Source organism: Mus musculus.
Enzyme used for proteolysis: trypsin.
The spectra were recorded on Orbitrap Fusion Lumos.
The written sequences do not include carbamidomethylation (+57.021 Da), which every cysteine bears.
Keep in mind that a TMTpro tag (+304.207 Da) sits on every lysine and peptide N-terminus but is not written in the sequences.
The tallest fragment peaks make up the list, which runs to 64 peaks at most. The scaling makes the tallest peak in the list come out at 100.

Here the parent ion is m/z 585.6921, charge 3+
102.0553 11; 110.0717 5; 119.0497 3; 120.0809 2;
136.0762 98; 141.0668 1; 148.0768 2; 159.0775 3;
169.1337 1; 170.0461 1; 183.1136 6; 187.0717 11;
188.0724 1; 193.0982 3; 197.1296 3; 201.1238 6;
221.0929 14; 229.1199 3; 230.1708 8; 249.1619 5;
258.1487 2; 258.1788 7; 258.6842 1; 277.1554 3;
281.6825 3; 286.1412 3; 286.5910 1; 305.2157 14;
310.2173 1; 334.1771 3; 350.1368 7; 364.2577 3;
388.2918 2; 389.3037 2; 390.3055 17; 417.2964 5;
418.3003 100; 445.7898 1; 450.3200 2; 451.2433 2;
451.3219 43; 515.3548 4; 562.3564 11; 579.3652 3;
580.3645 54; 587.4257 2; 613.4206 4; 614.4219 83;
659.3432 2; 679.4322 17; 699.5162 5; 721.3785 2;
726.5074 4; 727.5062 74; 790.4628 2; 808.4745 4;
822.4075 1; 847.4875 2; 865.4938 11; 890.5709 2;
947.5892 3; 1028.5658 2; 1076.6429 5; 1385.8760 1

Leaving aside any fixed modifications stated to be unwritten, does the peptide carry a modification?
No.

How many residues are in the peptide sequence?
10 residues long.

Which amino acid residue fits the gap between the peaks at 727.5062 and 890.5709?
The distance between the peaks is 163.0647, which fits the residue mass of tyrosine (Y), 163.0633.

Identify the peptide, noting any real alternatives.
IPVLYGEVEK
Match confidence: 99%
Close rivals: -

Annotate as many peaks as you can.
102.0553 immonium E | 136.0762 immonium Y | 159.0775 int(GE-28) | 169.1337 int(PV-28) | 187.0717 int(GE) | 193.0982 int(YG-28) | 197.1296 int(PV) | 201.1238 int(EV-28) | 221.0929 int(YG) | 229.1199 int(EV) | 249.1619 int(LY-28) | 277.1554 int(LY) | 281.6825 y2-18(2+) | 286.1412 int(GEV) | 305.2157 tag ion | 334.1771 int(LYG) | 350.1368 int(YGE) | 390.3055 a1 | 418.3003 b1 | 451.3219 y1 | 515.3548 b2 | 562.3564 y2-18 | 580.3645 y2 | 614.4219 b3 | 659.3432 int(PVLYGE) | 679.4322 y3 | 699.5162 a4 | 727.5062 b4 | 790.4628 y4-18 | 808.4745 y4 | 847.4875 y5-18 | 865.4938 y5 | 890.5709 b5 | 947.5892 b6 | 1028.5658 y6 | 1076.6429 b7

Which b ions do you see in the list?
b1, b2, b3, b4, b5, b6 and b7.

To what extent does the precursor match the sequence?
The theoretical value, m/z 585.6898, yields a relative error of +4.0 ppm.

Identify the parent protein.
Methionine adenosyltransferase 2 subunit beta (Mat2b, Q99LB6), residues 182 to 191.

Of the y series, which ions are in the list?
y1, y2, y3, y4, y5 and y6.